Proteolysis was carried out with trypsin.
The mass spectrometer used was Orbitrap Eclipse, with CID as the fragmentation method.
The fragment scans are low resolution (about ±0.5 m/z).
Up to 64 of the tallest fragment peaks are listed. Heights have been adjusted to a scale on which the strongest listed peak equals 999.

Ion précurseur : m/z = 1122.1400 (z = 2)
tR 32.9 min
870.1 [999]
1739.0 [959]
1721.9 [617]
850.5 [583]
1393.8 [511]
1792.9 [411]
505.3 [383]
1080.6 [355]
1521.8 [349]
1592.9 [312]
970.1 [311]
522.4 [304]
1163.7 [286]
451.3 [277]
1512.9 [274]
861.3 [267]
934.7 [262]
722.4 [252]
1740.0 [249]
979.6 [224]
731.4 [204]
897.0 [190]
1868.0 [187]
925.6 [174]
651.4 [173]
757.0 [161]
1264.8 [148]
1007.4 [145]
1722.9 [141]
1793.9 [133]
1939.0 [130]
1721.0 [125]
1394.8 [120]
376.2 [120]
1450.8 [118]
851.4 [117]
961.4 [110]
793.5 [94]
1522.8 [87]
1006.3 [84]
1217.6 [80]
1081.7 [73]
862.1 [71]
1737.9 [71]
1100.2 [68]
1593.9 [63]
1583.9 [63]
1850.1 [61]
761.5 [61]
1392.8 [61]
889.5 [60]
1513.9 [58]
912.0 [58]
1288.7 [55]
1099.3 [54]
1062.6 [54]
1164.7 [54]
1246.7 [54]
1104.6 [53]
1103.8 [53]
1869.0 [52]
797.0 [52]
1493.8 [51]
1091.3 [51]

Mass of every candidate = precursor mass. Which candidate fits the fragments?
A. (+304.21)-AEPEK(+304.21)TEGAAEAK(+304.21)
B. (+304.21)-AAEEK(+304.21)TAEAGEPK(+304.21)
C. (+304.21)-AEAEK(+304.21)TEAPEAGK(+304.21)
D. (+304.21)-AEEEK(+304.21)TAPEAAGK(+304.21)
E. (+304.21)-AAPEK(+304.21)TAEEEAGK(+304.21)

Choose A, (+304.21)-AEPEK(+304.21)TEGAAEAK(+304.21). The b and y ion matches total 29 for A, 6 for B, 9 for C, 11 for D and 7 for E.

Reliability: 99%
Labelled peaks: 451.3 y1; 522.4 y2; 651.4 y3; 722.4 y4; 793.5 y5; 850.5 y6; 979.6 y7; 1080.6 y8; 1512.9 y9; 757.0 y9²⁺; 1739.0 y11; 870.1 y11²⁺; 1868.0 y12; 934.7 y12²⁺; 376.2 b1; 505.3 b2; 731.4 b4; 1163.7 b5; 1264.8 b6; 1393.8 b7; 1450.8 b8; 1521.8 b9; 761.5 b9²⁺; 1592.9 b10; 797.0 b10²⁺; 1721.9 b11; 1792.9 b12; 897.0 b12²⁺; 1062.6 y8-H2O; 1721.0 y11-H2O; 1850.1 y12-H2O; 925.6 y12-H2O²⁺; 1246.7 b6-H2O; 1493.8 a9; 851.4 y6+i; 1081.7 y8+i; 1164.7 b5+i; 1394.8 b7+i; 1513.9 y9+i; 1522.8 b9+i; 1593.9 b10+i; 1722.9 b11+i; 1740.0 y11+i; 1793.9 b12+i; 1869.0 y12+i